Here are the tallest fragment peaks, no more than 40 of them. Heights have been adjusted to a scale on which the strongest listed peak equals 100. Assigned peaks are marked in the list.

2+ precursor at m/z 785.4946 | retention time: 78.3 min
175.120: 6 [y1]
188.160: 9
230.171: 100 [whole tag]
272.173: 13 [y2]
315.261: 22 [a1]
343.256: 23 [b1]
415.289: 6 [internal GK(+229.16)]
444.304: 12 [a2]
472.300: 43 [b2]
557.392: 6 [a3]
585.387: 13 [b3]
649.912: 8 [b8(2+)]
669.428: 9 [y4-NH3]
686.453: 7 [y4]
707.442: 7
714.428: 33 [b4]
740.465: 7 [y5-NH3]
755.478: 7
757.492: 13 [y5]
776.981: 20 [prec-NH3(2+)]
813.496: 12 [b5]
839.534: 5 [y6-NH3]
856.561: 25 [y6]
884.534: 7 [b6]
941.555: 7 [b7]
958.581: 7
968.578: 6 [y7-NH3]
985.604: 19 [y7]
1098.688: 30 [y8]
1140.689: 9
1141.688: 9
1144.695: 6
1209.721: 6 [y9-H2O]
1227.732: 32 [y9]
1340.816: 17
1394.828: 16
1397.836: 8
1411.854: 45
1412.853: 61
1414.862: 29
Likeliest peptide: (+229.16)-LEIEVAGK(+229.16)PR
Estimated probability: 0.99
Modified residues: a TMT 6/10/11-plex tag on the N-terminus and a TMT 6/10/11-plex tag on K8
Chemical formula: C65[13C]8H126N16[15N]2O19
Theoretical neutral mass: 1568.9656 Da
Backbone bonds with an ion: 9 of 9
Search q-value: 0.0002
From protein: Methionine--tRNA ligase (metG, B8FY31)
Position in protein: 573-582
Residues the ladder does not order: none

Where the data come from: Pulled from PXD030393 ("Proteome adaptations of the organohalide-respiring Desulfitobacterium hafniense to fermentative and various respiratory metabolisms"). The sample was prepared from Desulfitobacterium hafniense DCB-2. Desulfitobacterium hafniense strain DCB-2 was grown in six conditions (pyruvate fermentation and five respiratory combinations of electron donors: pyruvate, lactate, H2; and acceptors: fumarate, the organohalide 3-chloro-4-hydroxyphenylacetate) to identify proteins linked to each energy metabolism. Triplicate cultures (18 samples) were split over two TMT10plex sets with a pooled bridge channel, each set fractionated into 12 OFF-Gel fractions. Sample conditions: strain: DCB-2; material: cells; extract: OFF-Gel peptide fraction; fraction: 07. The proteins were cleaved with trypsin. The peptide ions were fragmented by HCD; the mass spectrometer was Orbitrap Fusion Lumos.